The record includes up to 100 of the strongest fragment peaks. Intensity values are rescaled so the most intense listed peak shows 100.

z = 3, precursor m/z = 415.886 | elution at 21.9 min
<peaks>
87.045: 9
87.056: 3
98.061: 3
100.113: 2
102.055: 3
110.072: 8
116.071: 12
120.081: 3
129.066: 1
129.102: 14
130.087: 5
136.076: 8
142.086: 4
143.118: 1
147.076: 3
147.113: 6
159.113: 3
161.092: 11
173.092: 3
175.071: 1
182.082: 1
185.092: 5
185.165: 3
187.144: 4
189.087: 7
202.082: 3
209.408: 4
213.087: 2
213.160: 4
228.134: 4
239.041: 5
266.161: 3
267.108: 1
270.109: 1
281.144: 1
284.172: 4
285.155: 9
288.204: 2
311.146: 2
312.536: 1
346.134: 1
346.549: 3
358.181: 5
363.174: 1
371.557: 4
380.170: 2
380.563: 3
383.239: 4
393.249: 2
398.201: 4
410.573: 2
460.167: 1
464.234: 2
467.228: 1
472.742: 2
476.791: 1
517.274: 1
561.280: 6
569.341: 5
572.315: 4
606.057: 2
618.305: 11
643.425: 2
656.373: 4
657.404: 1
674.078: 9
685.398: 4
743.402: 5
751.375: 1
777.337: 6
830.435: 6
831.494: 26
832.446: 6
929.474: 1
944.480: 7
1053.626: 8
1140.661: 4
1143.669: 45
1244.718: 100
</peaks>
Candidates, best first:
* STINSSSSVVHK (99%)
Elemental formula: C51H88N16O20
Calculated mass: 1244.6361 Da
Explained intensity: 21%
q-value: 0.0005
From protein: Serine/threonine-protein kinase TAO3 (TAOK3, Q9H2K8)
Species: Homo sapiens
Observed mass: 1244.636 Da
Explained peaks: imm. N at 87.056; imm. H at 110.072; y1-H2O at 129.102; y1-NH3 at 130.087; y1 at 147.113; a2 at 161.092; b2 at 189.087; y2-H2O at 266.161; y2 at 284.172; y3 at 383.239; b4-H2O at 398.201; y9-NH3++ at 464.234; y9++ at 472.742; y5 at 569.341; y6 at 656.373; y7 at 743.402; y8 at 830.435; y9 at 944.480

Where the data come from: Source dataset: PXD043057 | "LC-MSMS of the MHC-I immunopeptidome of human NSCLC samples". Taxon: Homo sapiens. Sample conditions: material: lung tumor tissue; clinical group: non-small cell lung carcinoma; extract: MHC class I immunoprecipitation (W6/32), eluted peptides. The peptides under study were measured in the absence of a protease digestion step. Measurements were performed with orbitrap as the instrument.